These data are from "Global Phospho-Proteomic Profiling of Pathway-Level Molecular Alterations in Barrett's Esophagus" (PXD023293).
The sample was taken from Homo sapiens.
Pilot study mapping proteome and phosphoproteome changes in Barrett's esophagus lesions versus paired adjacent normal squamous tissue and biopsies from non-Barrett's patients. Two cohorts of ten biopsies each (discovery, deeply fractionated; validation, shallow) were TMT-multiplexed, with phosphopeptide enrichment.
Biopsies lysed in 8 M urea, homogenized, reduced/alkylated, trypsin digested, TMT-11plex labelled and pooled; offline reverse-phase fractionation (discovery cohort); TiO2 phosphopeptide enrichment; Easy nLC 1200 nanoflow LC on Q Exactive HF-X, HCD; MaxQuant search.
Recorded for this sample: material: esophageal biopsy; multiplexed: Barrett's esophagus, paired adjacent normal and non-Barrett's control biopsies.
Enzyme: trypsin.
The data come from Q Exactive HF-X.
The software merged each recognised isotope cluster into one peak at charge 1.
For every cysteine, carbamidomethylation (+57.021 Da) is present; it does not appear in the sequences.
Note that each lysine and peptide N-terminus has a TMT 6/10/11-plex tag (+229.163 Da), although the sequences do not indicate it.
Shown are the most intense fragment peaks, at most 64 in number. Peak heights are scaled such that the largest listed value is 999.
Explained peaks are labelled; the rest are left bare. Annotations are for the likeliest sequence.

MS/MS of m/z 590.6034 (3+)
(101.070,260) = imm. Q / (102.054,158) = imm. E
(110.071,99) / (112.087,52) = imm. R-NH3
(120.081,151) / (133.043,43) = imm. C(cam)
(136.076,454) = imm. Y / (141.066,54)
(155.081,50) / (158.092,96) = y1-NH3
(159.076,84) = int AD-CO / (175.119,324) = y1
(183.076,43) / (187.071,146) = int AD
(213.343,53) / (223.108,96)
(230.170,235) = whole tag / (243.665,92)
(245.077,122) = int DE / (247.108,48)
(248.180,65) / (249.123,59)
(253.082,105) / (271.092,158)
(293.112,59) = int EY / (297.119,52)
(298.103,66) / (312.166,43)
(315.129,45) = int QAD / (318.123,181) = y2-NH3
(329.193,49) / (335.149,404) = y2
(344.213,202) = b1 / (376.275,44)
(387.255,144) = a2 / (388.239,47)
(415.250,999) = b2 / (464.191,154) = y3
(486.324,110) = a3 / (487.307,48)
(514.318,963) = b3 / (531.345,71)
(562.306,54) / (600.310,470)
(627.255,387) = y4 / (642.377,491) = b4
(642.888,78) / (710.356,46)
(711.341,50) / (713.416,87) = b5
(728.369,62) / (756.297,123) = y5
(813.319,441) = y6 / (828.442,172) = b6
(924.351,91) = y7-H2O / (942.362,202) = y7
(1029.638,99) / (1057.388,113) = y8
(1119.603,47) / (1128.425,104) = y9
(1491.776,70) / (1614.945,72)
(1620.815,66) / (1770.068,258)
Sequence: NAVQADEGEYECR
Assignment confidence: 99%
Formula: C69[13C]4H113N20[15N]O28S | Error: -0.3 ppm | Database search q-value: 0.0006 | Protein: Nectin-4 (NECTIN4, Q96NY8) | Residues: 116-128 | Species: Homo sapiens | Order not fixed by the main ion series: none